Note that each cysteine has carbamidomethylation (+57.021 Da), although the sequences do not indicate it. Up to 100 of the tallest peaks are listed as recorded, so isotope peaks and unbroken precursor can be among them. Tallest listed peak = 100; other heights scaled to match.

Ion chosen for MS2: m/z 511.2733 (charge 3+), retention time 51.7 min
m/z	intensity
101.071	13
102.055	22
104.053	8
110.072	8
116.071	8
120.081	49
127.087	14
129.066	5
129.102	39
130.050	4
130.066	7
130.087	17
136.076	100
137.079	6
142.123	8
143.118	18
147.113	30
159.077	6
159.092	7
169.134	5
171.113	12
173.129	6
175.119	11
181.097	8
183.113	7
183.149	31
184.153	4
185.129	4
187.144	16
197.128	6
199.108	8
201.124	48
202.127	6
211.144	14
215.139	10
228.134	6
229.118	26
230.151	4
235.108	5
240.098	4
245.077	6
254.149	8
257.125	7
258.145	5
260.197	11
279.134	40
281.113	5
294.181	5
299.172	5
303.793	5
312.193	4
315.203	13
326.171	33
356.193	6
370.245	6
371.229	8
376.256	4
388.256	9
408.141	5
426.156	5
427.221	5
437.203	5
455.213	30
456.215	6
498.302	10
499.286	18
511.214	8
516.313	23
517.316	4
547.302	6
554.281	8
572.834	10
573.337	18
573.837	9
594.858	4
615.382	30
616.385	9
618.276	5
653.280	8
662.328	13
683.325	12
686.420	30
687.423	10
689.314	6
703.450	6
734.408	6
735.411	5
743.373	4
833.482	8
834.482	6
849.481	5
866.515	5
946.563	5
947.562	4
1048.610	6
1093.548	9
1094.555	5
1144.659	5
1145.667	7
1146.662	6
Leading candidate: VEPIDEYAVQQLK [very strong]
Formula: C69H110N16O23
Calculated mass: 1530.7930 Da
Precursor error: +3.3 ppm
Explained intensity: 52%
Neutral mass: 1530.798 Da
Peptide ends: one end was not made by the enzyme
Stretches of unproven order: V1-E2
Ions assigned: y1 (147.113), y2 (260.197), y3 (388.256), y4 (516.313), y5 (615.382), y6 (686.420), y7 (849.481), y9 (1093.548), b2 (229.118), b3 (326.171), b5 (554.281), b6 (683.325), y1-H2O (129.102), y1-NH3 (130.087), y3-H2O (370.245), y3-NH3 (371.229), y4-H2O (498.302), y4-NH3 (499.286), a2 (201.124), internal-AVQ (299.172), internal-VQQ (356.193), internal-DEY (408.141), internal-EPID (455.213), internal-PIDEY (618.276), internal-PIDEYA (689.314), imm Q (101.071), imm E (102.055), imm Y (136.076), imm Y M+1 (137.079), a2 M+1 (202.127), internal-EPID M+1 (456.215), y4 M+1 (517.316), y5 M+1 (616.385), y6 M+1 (687.423), y9 M+1 (1094.555)

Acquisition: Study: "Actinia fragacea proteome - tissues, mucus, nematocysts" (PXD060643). The biological source of the sample is Actinia fragacea. Sample conditions: extract: SDT buffer protein extract, trypsin digest. The digest was prepared with trypsin. Peptides were fragmented with HCD and the spectra were recorded on Q Exactive HF.